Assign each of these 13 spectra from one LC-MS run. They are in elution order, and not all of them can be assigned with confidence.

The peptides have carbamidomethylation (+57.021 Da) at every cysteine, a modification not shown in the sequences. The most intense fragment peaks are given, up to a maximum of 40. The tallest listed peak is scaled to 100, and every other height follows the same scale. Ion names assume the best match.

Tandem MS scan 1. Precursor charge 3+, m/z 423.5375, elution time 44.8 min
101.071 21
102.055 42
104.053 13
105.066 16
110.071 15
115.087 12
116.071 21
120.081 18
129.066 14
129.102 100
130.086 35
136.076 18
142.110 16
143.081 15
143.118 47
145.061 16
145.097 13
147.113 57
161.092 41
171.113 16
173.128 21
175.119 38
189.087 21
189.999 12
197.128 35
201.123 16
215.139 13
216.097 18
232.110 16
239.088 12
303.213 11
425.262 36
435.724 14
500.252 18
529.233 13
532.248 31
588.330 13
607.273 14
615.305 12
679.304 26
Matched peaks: 147.113 [y1 +K] | 303.213 [y2 +R] | 189.087 [b2 +TS] | 129.102 [y1-H2O] | 130.086 [y1-NH3] | 532.248 [y8-NH3^2+] | 161.092 [a2] | 101.071 [Q immonium] | 102.055 [E immonium] | 104.053 [M immonium]
Proposed peptide: TSQEM(ox)EMLRK
P(correct): 0.55
Not ruled out: TSQEMEM(ox)LRK, probability 0.30
Measured neutral mass: 1267.591 Da

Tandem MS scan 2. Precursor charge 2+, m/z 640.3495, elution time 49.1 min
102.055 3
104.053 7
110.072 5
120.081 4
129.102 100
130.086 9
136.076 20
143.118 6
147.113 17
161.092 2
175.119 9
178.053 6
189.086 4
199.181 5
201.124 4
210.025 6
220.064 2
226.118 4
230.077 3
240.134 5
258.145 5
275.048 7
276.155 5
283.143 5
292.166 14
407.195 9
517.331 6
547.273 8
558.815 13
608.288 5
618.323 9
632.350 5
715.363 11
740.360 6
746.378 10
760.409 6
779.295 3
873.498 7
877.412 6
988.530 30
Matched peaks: 147.113 [y1 +K] | 276.155 [y2 +E] | 517.331 [y4 +KL] | 632.350 [y5 +D] | 760.409 [y6 +Q] | 873.498 [y7 +I] | 988.530 [y8 +D] | 558.815 [y9^2+ +K] | 292.166 [b2 +YK] | 407.195 [b3 +D] | 129.102 [y1-H2O] | 130.086 [y1-NH3] | 258.145 [y2-H2O] | 102.055 [E immonium] | 136.076 [Y immonium]
Proposed peptide: YKDIQDKLEK
P(correct): 0.99
Calculated monoisotopic mass: 1278.6820 Da; Share of listed intensity explained: 64%; Bond coverage: 8 of 9; Measured neutral mass: 1278.684 Da

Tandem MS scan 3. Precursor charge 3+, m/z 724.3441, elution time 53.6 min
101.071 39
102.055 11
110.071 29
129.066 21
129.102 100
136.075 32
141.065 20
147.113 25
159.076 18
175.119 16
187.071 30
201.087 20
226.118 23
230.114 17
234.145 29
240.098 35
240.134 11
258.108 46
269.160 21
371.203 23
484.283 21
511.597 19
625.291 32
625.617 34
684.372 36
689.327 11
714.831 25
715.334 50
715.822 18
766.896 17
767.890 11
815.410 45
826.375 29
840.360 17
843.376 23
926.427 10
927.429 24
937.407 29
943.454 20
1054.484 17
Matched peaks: 147.113 [y1 +K] | 234.145 [y2 +S] | 371.203 [y3 +H] | 484.283 [y4 +L] | 684.372 [y6 +AE] | 815.410 [y7 +M] | 943.454 [y8 +Q] | 187.071 [b2 +AD] | 258.108 [b3 +A] | 843.376 [b8] | 129.102 [y1-H2O] | 926.427 [y8-NH3] | 1054.484 [y9-NH3] | 240.098 [b3-H2O] | 159.076 [a2] | 230.114 [a3] | 201.087 [internal AE] | 101.071 [Q immonium] | 102.055 [E immonium] | 110.071 [H immonium] | 927.429 [y8-NH3 iso1]
Proposed peptide: ADAEKAQEQQQQMAELHSK with an M+1 precursor
P(correct): 0.75
Measured neutral mass: 2170.010 Da (M+1 peak)

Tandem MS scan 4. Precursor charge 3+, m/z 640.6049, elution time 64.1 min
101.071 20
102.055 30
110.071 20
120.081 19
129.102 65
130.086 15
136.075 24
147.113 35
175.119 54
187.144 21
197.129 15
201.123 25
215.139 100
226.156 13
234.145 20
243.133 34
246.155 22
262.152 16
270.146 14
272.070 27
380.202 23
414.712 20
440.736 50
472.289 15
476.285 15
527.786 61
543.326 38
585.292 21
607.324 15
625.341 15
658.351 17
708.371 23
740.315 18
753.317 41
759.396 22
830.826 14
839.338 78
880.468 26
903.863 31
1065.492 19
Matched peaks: 147.113 [y1 +K] | 234.145 [y2 +S] | 753.317 [y11^2+] | 839.338 [y13^2+ +GD] | 903.863 [y14^2+ +E] | 243.133 [b2 +LE] | 129.102 [y1-H2O] | 130.086 [y1-NH3] | 830.826 [y13-NH3^2+] | 215.139 [a2] | 101.071 [Q immonium] | 102.055 [E immonium] | 120.081 [F immonium] | 136.075 [Y immonium]
Proposed peptide: LEGDNRYFCENCQSK
P(correct): 0.90
Calculated monoisotopic mass: 1918.7938 Da; Share of listed intensity explained: 46%; Bond coverage: 5 of 14; Measured neutral mass: 1918.793 Da

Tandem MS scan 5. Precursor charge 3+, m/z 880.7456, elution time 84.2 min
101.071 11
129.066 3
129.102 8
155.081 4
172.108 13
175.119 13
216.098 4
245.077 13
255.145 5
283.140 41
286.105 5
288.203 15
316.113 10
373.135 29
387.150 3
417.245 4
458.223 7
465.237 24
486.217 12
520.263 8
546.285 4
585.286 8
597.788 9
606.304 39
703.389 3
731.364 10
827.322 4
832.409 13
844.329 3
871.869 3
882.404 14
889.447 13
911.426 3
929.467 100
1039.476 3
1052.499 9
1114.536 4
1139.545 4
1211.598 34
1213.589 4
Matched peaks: 175.119 [y1 +R] | 288.203 [y2 +L] | 417.245 [y3 +E] | 546.285 [y4 +E] | 731.364 [y6 +GQ] | 832.409 [y7 +T] | 929.467 [y8 +P] | 465.237 [y8^2+] | 1114.536 [y10 +GQ] | 1211.598 [y11 +P] | 606.304 [y11^2+] | 245.077 [b2 +DE] | 316.113 [b3 +A] | 373.135 [b4 +G] | 486.217 [b5 +I] | 585.286 [b6 +V] | 520.263 [y9-H2O^2+] | 597.788 [y11-NH3^2+] | 458.223 [a5] | 129.066 [internal AG] | 155.081 [internal PG] | 216.098 [internal SQ] | 283.140 [internal GQP] | 387.150 [internal QEE] | 101.071 [Q immonium]
Proposed peptide: DEAGIVSQEEQGGQPGQPTGQEELR with an M+1 precursor
P(correct): 0.90
Calculated monoisotopic mass: 2638.2107 Da; Share of listed intensity explained: 82%; Bond coverage: 14 of 24; Measured neutral mass: 2639.215 Da (M+1 peak)

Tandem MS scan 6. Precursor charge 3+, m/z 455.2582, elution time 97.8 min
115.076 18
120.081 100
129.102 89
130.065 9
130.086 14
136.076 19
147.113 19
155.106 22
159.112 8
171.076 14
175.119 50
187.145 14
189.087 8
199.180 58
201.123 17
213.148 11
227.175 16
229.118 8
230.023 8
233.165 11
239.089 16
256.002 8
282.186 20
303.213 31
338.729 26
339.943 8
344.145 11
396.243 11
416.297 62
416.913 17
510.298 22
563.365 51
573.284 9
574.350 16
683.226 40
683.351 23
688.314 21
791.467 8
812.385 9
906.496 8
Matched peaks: 175.119 [y1 +R] | 303.213 [y2 +K] | 416.297 [y3 +L] | 563.365 [y4 +F] | 282.186 [y4^2+] | 338.729 [y5^2+ +L] | 791.467 [y6 +D] | 396.243 [y6^2+] | 906.496 [y7 +D] | 510.298 [y8^2+ +L] | 574.350 [y9^2+ +K] | 416.913 [y10^3+ +T] | 573.284 [b5] | 688.314 [b6 +D] | 189.087 [a2] | 201.123 [internal LD-CO] | 229.118 [internal LD] | 344.145 [internal LDD] | 120.081 [F immonium]
Proposed peptide: N(deam)TKLDDLFLKR
P(correct): 0.99
Calculated monoisotopic mass: 1362.7507 Da; Share of listed intensity explained: 53%; Bond coverage: 10 of 10; Measured neutral mass: 1362.753 Da

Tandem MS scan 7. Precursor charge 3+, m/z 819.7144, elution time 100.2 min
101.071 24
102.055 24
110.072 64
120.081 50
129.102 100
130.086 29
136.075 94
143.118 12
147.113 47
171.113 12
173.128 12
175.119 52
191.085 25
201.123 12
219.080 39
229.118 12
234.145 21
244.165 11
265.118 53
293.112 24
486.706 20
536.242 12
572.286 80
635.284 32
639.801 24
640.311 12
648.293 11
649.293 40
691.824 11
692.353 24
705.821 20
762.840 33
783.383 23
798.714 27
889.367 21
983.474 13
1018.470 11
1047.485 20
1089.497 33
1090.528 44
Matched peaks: 147.113 [y1 +K] | 572.286 [y5] | 1047.485 [y9] | 293.112 [b2 +YE] | 649.293 [b10^2+] | 705.821 [b11^2+ +L] | 762.840 [b12^2+ +N] | 129.102 [y1-H2O] | 130.086 [y1-NH3] | 201.123 [y2-NH3] | 640.311 [y11-H2O^2+] | 265.118 [a2] | 101.071 [Q immonium] | 102.055 [E immonium] | 110.072 [H immonium] | 136.075 [Y immonium]
Proposed peptide: YEDTQHILCHLNITM(ox)PPCAK
P(correct): 0.90
Calculated monoisotopic mass: 2456.1287 Da; Share of listed intensity explained: 55%; Bond coverage: 6 of 19; Measured neutral mass: 2456.121 Da

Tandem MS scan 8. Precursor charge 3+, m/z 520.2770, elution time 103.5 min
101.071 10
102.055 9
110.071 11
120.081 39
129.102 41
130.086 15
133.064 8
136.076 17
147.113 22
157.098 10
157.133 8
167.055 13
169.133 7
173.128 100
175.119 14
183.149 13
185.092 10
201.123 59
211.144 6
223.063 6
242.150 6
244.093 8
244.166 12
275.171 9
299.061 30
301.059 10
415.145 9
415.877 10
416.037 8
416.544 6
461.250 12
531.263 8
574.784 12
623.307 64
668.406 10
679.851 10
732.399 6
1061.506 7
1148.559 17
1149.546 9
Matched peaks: 147.113 [y1 +K] | 275.171 [y3 +GA] | 461.250 [y4 +W] | 531.263 [y9^2+] | 1148.559 [y10 +S] | 574.784 [y10^2+] | 623.307 [y11^2+ +P] | 415.877 [y11^3+] | 679.851 [y12^2+ +L] | 201.123 [b2 +SL] | 129.102 [y1-H2O] | 130.086 [y1-NH3] | 173.128 [a2] | 157.098 [internal PS-CO] | 183.149 [internal LP-CO] | 185.092 [internal PS] | 211.144 [internal LP] | 415.145 [internal PSDD] | 102.055 [E immonium]
Proposed peptide: SLLPSDDELKWGAK
P(correct): 0.99
Calculated monoisotopic mass: 1557.8039 Da; Share of listed intensity explained: 64%; Bond coverage: 7 of 13; Measured neutral mass: 1557.809 Da

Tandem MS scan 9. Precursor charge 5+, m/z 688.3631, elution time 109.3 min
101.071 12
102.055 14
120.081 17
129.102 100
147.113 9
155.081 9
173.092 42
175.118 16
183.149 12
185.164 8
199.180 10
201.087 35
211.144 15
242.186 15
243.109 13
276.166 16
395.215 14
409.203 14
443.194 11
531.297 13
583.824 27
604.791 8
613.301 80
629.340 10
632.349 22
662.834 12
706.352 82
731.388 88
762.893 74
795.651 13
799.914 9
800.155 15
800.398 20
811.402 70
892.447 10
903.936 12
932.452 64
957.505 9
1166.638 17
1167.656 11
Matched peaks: 175.118 [y1 +R] | 531.297 [y4 +AER] | 613.301 [y10^2+] | 409.203 [y10^3+] | 662.834 [y11^2+ +V] | 706.352 [y12^2+ +S] | 762.893 [y13^2+ +I] | 892.447 [y15^2+ +CV] | 242.186 [b2 +LK] | 957.505 [b17^2+] | 604.791 [y10-NH3^2+] | 102.055 [E immonium] | 120.081 [F immonium]
Proposed peptide: LKETAENSLKKPVTDCVISVPSFFTDAERR
P(correct): 0.90
Calculated monoisotopic mass: 3436.7661 Da; Share of listed intensity explained: 35%; Bond coverage: 8 of 29; Measured neutral mass: 3436.779 Da

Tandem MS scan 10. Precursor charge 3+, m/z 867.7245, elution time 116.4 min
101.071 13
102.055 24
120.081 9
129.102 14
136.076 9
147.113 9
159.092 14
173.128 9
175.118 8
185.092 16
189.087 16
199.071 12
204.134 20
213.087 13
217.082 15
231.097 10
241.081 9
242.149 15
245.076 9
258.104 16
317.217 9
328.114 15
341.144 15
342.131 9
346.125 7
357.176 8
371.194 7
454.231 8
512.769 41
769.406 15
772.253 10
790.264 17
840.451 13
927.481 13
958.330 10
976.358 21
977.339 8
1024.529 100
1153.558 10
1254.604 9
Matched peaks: 147.113 [y1 +K] | 204.134 [y2 +G] | 317.217 [y3 +L] | 769.406 [y7] | 840.451 [y8 +A] | 927.481 [y9 +S] | 1024.529 [y10 +P] | 512.769 [y10^2+] | 1153.558 [y11 +E] | 1254.604 [y12 +T] | 217.082 [b2 +DT] | 346.125 [b3 +E] | 790.264 [b7] | 976.358 [b8 +W] | 129.102 [y1-H2O] | 199.071 [b2-H2O] | 328.114 [b3-H2O] | 772.253 [b7-H2O] | 958.330 [b8-H2O] | 189.087 [a2] | 185.092 [internal PS] | 213.087 [internal TE-H2O] | 231.097 [internal TE] | 242.149 [internal IQ] | 245.076 [internal ED] | 357.176 [internal PSAT] | 371.194 [internal IQE] | 101.071 [Q immonium] | 102.055 [E immonium] | 136.076 [Y immonium] | 159.092 [W immonium]
Proposed peptide: DTEDEEAWIQETEPSATSTYLGK with an M+1 precursor
P(correct): 0.90
Calculated monoisotopic mass: 2599.1450 Da; Share of listed intensity explained: 85%; Bond coverage: 13 of 22; Measured neutral mass: 2600.152 Da (M+1 peak)

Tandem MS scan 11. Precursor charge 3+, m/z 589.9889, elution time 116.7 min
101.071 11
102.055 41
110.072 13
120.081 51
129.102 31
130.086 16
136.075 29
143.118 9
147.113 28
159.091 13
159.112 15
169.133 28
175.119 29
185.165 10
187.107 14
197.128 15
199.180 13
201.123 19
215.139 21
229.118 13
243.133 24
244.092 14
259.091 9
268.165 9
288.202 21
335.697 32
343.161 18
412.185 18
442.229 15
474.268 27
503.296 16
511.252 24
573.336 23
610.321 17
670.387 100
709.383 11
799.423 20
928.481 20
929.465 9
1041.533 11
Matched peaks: 175.119 [y1 +R] | 288.202 [y2 +L] | 474.268 [y4 +GE] | 573.336 [y5 +V] | 670.387 [y6 +P] | 335.697 [y6^2+] | 799.423 [y7 +E] | 187.107 [b2 +VS] | 268.165 [b3-H2O] | 511.252 [b6-H2O] | 610.321 [b7-H2O] | 709.383 [b8-H2O] | 159.112 [a2] | 169.133 [internal PV-CO] | 197.128 [internal PV] | 215.139 [internal LE-CO] | 243.133 [internal LE] | 244.092 [internal N(deam)GA] | 259.091 [internal EE] | 343.161 [internal VN(deam)GA] | 102.055 [E immonium]
Proposed peptide: VSVN(deam)GAVVLEEPVGELR
P(correct): 0.99
Calculated monoisotopic mass: 1766.9414 Da; Share of listed intensity explained: 60%; Bond coverage: 7 of 16; Measured neutral mass: 1766.945 Da

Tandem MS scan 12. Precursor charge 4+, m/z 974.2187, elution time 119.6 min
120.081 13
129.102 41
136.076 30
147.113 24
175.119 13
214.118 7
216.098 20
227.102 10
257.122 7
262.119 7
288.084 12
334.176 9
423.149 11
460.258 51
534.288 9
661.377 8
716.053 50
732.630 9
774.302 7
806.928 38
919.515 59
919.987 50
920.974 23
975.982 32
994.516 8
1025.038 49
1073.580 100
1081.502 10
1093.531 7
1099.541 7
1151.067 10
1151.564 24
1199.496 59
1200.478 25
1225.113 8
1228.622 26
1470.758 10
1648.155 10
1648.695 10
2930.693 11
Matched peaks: 175.119 [y1 +R] | 919.515 [y9] | 460.258 [y9^2+] | 806.928 [y15^2+] | 919.987 [y17^2+ +PE] | 1025.038 [y19^2+ +PL] | 1073.580 [y20^2+ +P] | 716.053 [y20^3+] | 1225.113 [y23^2+ +STN(deam)] | 1099.541 [y30^3+] | 288.084 [b3 +GDD] | 214.118 [internal NV] | 227.102 [internal PE] | 257.122 [internal QQ] | 262.119 [internal FN] | 120.081 [F immonium] | 136.076 [Y immonium]
Proposed peptide: GDDYFNYNVQQTSTN(deam)PPLPEPGYFTKPPIAAHASR
P(correct): 0.20
Not ruled out: GDDYFNYNVQQTSTNPPLPEPGYFTKPPIAAHASR with an M+1 precursor, probability 0.15; GDDYFNYN(deam)VQQTSTNPPLPEPGYFTKPPIAAHASR, probability 0.15; GDDYFN(deam)YNVQQTSTNPPLPEPGYFTKPPIAAHASR, probability 0.15
Measured neutral mass: 3892.846 Da

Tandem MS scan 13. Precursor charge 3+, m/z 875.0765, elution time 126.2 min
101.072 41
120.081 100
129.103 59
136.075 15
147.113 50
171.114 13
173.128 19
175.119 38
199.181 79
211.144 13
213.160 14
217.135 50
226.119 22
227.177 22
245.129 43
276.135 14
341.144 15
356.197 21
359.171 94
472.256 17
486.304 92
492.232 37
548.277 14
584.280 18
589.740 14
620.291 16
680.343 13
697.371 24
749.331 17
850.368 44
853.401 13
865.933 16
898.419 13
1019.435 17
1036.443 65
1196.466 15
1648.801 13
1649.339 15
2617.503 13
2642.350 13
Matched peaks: 147.113 [y1 +K] | 492.232 [y4 +DTE] | 620.291 [y5 +Q] | 749.331 [y6 +E] | 850.368 [y7 +T] | 1036.443 [y9 +GE] | 1196.466 [y10 +C] | 1019.435 [y17^2+] | 227.177 [b2 +LL] | 129.103 [y1-H2O] | 589.740 [y10-H2O^2+] | 199.181 [a2] | 359.171 [internal PFN] | 472.256 [internal LPFN] | 584.280 [internal PFNPQ] | 697.371 [internal PFNPQL] | 101.072 [Q immonium] | 120.081 [F immonium]
Proposed peptide: LLPFNPQLFQNNCGETEQDTEK with an M+1 precursor
P(correct): 0.80
Not ruled out: LLPFN(deam)PQLFQNNCGETEQDTEK, probability 0.05
Measured neutral mass: 2622.208 Da (M+1 peak)

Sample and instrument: The biological source of the sample is Homo sapiens. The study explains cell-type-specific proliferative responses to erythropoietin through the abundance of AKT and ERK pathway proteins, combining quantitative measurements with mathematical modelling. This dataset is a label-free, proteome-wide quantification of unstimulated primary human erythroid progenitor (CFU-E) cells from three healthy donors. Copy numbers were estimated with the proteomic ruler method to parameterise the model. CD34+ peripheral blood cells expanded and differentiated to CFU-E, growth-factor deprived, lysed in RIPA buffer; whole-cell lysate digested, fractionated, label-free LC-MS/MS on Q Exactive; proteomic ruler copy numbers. Sample conditions: strain: primary erythroid progenitor (CFU-E) cells; material: whole cell lysate; clinical group: healthy donor; treatment: unstimulated, growth factor deprived; method: label-free LC-MS/MS, Q Exactive. For digestion, trypsin was used. Fragmentation was done with HCD.